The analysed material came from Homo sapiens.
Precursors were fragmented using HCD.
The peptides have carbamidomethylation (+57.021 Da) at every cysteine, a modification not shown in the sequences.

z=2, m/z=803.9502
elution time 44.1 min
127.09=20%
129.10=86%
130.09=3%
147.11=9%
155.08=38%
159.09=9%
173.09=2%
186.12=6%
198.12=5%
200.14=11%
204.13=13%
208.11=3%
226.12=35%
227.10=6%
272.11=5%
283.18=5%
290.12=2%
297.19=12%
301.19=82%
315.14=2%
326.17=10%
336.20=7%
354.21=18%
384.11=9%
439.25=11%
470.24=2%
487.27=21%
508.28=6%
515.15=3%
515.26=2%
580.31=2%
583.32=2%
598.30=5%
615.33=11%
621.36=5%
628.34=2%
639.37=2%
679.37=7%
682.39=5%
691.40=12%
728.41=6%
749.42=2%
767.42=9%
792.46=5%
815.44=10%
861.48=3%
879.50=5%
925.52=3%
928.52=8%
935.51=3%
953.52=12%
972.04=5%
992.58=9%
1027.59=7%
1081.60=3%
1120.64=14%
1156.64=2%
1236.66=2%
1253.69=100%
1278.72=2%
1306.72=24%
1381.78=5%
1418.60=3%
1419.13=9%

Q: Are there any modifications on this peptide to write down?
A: No modifications to list.

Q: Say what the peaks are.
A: 127.09 = a2+, 129.10 = y1-H2O+, 130.09 = y1-NH3+, 147.11 = y1+, 155.08 = b2+, 159.09 = W immonium, 186.12 = y2-H2O+, 198.12 = a3+, 200.14 = int AK, 204.13 = y2+, 208.11 = b3-H2O+, 226.12 = b3+, 227.10 = int PE, 283.18 = y3-H2O+, 297.19 = int PAK, 301.19 = y3+, 315.14 = int QW, 326.17 = int PEV, 336.20 = b4-H2O+, 354.21 = b4+, 439.25 = int PEVL, 470.24 = y4-NH3+, 487.27 = y4+, 515.26 = int SIQW, 580.31 = b6+, 598.30 = y5-NH3+, 615.33 = y5+, 639.37 = int PEVLSI, 679.37 = b7+, 682.39 = y12-H2O++, 691.40 = y12++, 728.41 = y6+, 792.46 = b8+, 815.44 = y7+, 861.48 = b9-H2O+, 879.50 = b9+, 928.52 = y8+, 992.58 = b10+, 1027.59 = y9+, 1120.64 = b11+, 1156.64 = y10+, 1236.66 = y11-NH3+, 1253.69 = y11+, 1278.72 = a12+, 1306.72 = b12+, 1381.78 = y12+

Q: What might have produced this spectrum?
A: GPAKPEVLSIQWPGK
ID confidence: very high

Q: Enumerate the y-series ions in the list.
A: y1, y2, y3, y4, y5, y6, y7, y8, y9, y10, y11 and y12.

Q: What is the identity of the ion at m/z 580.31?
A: Ion b6+ is the peak at m/z 580.31: the first 6 residues (GPAKPE), charge 1+.